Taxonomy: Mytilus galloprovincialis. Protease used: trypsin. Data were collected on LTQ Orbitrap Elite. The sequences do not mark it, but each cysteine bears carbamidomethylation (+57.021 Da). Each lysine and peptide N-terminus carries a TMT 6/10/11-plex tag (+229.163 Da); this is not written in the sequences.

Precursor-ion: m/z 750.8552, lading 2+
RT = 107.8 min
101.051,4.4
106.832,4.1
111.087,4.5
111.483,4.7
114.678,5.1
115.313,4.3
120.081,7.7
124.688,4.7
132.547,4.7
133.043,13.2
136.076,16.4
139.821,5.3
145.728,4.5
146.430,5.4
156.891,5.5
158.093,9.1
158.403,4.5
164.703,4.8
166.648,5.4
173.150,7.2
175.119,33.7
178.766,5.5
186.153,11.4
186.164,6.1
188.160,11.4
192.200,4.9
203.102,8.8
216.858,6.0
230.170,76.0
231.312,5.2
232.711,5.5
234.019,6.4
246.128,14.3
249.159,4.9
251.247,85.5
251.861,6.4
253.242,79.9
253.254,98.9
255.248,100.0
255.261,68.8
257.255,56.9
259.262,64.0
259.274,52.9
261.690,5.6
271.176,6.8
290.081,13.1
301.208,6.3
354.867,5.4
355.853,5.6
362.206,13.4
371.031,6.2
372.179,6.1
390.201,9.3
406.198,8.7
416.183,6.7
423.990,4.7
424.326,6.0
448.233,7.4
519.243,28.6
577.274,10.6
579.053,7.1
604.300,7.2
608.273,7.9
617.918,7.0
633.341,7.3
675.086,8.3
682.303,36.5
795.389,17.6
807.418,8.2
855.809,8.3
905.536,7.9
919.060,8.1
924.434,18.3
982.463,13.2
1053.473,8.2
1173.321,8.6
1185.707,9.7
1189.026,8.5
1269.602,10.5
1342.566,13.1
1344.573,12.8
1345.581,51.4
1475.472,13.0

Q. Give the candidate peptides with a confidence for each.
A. CEYLEECLR
Match confidence: 99%

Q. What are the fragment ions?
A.
| m/z | ion |
|---|---|
| 175.119 | y1 |
| 448.233 | y3 |
| 577.274 | y4 |
| 982.463 | y7 |
| 390.201 | b1 |
| 519.243 | b2 |
| 682.303 | b3 |
| 795.389 | b4 |
| 924.434 | b5 |
| 1053.473 | b6 |
| 158.093 | y1-17 |
| 271.176 | y2-17 |
| 362.206 | a1 |
| 133.043 | imm. C(cam) |
| 136.076 | imm. Y |
| 230.170 | whole tag |